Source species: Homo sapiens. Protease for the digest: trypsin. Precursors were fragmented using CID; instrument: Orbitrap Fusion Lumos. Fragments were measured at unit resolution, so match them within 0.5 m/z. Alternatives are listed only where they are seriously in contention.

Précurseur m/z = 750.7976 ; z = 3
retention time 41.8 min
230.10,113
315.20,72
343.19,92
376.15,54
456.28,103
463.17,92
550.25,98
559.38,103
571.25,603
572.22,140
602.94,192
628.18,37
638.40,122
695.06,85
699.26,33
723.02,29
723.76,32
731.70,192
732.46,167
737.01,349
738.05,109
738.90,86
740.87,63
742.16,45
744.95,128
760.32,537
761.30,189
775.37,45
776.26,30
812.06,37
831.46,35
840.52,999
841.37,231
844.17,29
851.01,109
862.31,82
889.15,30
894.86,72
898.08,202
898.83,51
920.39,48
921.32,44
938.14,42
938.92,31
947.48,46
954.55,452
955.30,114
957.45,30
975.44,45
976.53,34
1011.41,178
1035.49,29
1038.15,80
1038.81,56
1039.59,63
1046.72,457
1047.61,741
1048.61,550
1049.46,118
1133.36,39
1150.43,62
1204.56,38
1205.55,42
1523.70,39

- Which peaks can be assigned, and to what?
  {"376.15": "y1+ +K(+229.16)", "463.17": "y2+ +S", "550.25": "y3+ +S", "760.32": "y5+ +PL", "559.38": "y6++ +K(+229.16)", "1204.56": "y7+ +S", "602.94": "y7++", "638.40": "y8++ +A", "695.06": "y9++ +L", "812.06": "y11++ +FS", "840.52": "y12++ +G", "898.08": "y13++ +D", "954.55": "y14++ +L", "343.19": "b1+ +(+229.16)-I", "456.28": "b2+ +L", "571.25": "b3+ +D", "628.18": "b4+ +G", "775.37": "b5+ +F", "862.31": "b6+ +S", "975.44": "b7+ +L", "1046.72": "b8+ +A", "851.01": "b12++", "938.14": "b14++ +SS", "831.46": "y12-H2O++", "889.15": "y13-H2O++", "957.45": "b7-H2O+", "737.01": "b10-H2O++", "315.20": "a1+", "744.95": "parent-H2O+++", "572.22": "b3+ isotope", "761.30": "y5+ isotope", "976.53": "b7+ isotope"}

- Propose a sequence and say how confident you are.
  (+229.16)-ILDGFSLASK(+229.16)PLSSK(+229.16)
Conf.: 99%